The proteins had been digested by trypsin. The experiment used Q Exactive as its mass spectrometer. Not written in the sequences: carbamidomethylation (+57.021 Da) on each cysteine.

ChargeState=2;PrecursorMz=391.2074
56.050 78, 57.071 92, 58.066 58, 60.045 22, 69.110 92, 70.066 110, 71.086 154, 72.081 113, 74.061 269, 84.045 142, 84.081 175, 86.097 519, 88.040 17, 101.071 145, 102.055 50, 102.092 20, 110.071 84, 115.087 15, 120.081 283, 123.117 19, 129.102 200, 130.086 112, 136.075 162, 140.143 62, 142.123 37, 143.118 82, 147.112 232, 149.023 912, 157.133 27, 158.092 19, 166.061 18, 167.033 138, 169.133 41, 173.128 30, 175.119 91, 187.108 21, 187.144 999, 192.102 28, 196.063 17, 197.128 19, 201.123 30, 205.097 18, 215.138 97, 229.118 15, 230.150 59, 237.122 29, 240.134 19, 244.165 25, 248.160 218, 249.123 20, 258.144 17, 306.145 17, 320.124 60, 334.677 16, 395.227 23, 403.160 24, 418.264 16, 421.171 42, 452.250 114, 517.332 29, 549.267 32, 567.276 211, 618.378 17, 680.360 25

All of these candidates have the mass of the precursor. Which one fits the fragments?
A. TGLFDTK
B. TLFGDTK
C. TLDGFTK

Option C, TLDGFTK. Match counts for b and y ions: 3 for A, 5 for B and 7 for C.

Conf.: high, 99%
Labelled peaks:
y1+ 147.112
y2+ 248.160
y3+ 395.227
y4+ 452.250
y5+ 567.276
y6+ 680.360
b2+ 215.138
y1-H2O+ 129.102
y1-NH3+ 130.086
y2-H2O+ 230.150
y5-H2O+ 549.267
b2-H2O+ 197.128
a1+ 74.061
a2+ 187.144
LD-CO internal 201.123
GF internal 205.097
LD internal 229.118
FT internal 249.123
GFT internal 306.145
DGF internal 320.124
DGFT internal 421.171
imm(K-NH3) 84.081
imm(L/I) 86.097
imm(D) 88.040
imm(F) 120.081